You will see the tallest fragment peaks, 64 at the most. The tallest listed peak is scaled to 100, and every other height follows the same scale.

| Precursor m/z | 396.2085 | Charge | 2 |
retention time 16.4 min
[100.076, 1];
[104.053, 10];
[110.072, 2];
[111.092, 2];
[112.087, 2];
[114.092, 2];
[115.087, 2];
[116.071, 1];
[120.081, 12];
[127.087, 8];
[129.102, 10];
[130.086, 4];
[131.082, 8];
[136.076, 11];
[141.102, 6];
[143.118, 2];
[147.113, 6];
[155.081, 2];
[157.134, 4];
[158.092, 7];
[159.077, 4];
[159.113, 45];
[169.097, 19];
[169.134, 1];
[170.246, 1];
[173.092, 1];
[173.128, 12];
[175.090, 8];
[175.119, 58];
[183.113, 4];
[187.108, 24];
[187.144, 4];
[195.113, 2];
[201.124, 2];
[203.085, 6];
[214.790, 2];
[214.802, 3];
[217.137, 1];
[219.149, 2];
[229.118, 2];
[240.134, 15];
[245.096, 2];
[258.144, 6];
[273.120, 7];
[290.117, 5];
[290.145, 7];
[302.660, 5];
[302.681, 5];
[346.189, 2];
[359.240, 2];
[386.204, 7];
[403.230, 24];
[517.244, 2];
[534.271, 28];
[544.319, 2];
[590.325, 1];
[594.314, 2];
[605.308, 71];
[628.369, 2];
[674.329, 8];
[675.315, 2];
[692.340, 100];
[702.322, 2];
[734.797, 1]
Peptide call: VSAMLDR
Match probability: 0.99
Mods: none; Precursor error: +2.2 ppm; Explained intensity: 78%; Backbone bonds with an ion: 6 of 6; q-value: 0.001; Neutral mass: 790.402 Da
Ions assigned:
ion	m/z
y6	692.340
y5	605.308
y1	175.119
a2	159.113
y4	534.271
y3	403.230
b2	187.108
b2-H2O	169.097
b3-H2O	240.134
imm M	104.053
int AM-CO	175.090
int SA-CO	131.082
y6-H2O	674.329
y2-NH3	273.120
y1-NH3	158.092
y2	290.145
y3-NH3	386.204
int AM	203.085
b3	258.144
int SAM	290.117
int SA	159.077
int LD-CO	201.124
imm R-NH3	112.087
y6-NH3	675.315
int LD	229.118
y4-NH3	517.244

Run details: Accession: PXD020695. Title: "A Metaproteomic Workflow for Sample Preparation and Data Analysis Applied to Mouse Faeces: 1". Recorded for this sample: organism: mouse gut metagenome; material: faeces. The digest was prepared with trypsin. Peptides were fragmented with HCD and the spectra were recorded on Q Exactive HF.